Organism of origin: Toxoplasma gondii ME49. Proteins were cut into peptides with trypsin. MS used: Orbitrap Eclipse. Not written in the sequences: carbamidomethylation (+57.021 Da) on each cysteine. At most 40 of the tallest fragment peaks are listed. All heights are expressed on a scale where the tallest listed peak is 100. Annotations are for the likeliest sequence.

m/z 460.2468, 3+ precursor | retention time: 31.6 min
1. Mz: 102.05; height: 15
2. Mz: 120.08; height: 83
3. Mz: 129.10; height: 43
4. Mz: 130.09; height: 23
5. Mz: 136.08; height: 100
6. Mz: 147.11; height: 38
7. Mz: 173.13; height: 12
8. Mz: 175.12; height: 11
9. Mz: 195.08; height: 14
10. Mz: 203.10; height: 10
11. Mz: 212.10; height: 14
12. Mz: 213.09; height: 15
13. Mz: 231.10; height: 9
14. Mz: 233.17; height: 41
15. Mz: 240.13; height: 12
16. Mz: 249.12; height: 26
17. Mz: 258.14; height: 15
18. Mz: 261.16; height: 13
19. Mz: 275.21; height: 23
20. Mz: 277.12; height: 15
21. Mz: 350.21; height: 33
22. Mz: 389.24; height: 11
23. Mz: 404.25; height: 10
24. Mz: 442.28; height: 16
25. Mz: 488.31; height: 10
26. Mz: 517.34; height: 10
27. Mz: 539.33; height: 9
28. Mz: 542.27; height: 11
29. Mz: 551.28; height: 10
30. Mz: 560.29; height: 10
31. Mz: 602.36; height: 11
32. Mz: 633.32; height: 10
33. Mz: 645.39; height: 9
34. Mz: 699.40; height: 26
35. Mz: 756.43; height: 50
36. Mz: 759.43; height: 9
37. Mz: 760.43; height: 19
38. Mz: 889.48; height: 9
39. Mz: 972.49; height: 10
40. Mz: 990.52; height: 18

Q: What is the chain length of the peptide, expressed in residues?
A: 11 residues long.

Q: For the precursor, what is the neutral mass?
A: That works out to 1377.719 Da: (m/z − 1.00728) × 3.

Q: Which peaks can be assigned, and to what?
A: 147.11 -> y1 | 275.21 -> y2 | 404.25 -> y3 | 517.34 -> y4 | 645.39 -> y5 | 759.43 -> y6 | 633.32 -> y10++ | 261.16 -> b2 | 129.10 -> y1-H2O | 130.09 -> y1-NH3 | 972.49 -> y8-NH3 | 551.28 -> y9-NH3++ | 233.17 -> a2 | 102.05 -> immonium E | 120.08 -> immonium F

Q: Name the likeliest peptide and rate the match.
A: LFETENQLEKK
Certainty: 99%
Probably mixed in: YGPNVLEK (2+), giving 389.24 -> y3 | 488.31 -> y4 | 699.40 -> y6 | 756.43 -> y7